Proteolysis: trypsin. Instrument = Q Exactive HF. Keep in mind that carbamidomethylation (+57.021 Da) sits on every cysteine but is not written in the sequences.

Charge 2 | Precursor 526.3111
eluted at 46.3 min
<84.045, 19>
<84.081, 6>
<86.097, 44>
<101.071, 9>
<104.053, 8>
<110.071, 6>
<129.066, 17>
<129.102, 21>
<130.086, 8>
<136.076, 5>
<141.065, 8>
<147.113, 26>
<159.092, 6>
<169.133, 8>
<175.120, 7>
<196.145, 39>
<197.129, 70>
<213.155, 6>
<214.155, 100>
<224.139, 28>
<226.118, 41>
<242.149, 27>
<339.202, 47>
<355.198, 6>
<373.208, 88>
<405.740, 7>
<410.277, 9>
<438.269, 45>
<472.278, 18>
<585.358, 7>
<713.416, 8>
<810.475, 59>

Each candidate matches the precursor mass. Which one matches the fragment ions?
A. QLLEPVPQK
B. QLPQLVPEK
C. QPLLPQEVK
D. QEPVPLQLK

B. Ion types: b and y; matched: 4 for A, 9 for B, 4 for C and 1 for D.

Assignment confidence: very strong, 99%
Identified fragments: {"84.045": "immonium E-H2O", "84.081": "immonium K-NH3", "86.097": "immonium L/I", "101.071": "a1", "129.102": "y1-H2O", "130.086": "y1-NH3", "147.113": "y1", "169.133": "internal VP-CO", "197.129": "internal VP", "214.155": "a2", "224.139": "b2-H2O", "226.118": "internal PQ", "242.149": "b2", "339.202": "b3", "355.198": "y3-H2O", "373.208": "y3", "405.740": "y7++", "438.269": "internal PQLV", "472.278": "y4", "585.358": "y5", "713.416": "y6", "810.475": "y7"}